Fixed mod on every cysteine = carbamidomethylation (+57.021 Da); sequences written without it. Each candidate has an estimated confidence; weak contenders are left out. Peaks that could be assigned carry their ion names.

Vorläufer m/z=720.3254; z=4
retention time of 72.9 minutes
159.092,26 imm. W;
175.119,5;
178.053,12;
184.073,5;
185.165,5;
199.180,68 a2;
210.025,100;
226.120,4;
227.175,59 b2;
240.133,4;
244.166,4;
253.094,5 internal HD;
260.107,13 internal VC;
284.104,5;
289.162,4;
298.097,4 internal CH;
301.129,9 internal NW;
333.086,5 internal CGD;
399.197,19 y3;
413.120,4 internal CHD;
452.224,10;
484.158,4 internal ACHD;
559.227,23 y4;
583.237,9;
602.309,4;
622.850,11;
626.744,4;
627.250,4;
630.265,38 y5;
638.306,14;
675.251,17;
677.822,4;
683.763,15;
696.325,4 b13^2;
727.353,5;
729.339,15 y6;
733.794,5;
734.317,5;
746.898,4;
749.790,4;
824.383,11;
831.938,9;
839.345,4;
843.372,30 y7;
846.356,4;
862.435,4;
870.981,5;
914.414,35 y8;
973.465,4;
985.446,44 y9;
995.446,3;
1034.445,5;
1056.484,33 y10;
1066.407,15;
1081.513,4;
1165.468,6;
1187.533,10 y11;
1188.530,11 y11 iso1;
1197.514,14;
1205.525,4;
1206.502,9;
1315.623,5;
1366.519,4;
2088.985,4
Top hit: LLVCGDGGGREYNWNMAAANVACHDK
Probability: 0.90
PTMs: only the fixed ones; Calculated monoisotopic mass: 2877.2745 Da; Matched intensity: 55%; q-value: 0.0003; Protein: LOW QUALITY PROTEIN: complement factor I (cfi, A0ABM3EF61); Residues: 221-246; Protein's organism: Salmo salar; Observed mass: 2877.272 Da

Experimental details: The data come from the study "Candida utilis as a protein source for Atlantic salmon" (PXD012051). Origin (species): Salmo salar. Atlantic salmon were fed a fishmeal control diet or diets with soybean meal and/or Candida utilis yeast to study distal intestine responses and plasma proteome changes. Plasma from four fish per diet (fishmeal, soybean meal, soybean meal plus 200 g/kg C. utilis, fishmeal plus 200 g/kg C. utilis) was sampled after 30 days of feeding and analysed by label-free proteomics. Sample conditions: material: blood plasma. The protease here was trypsin. These spectra were measured on Q Exactive.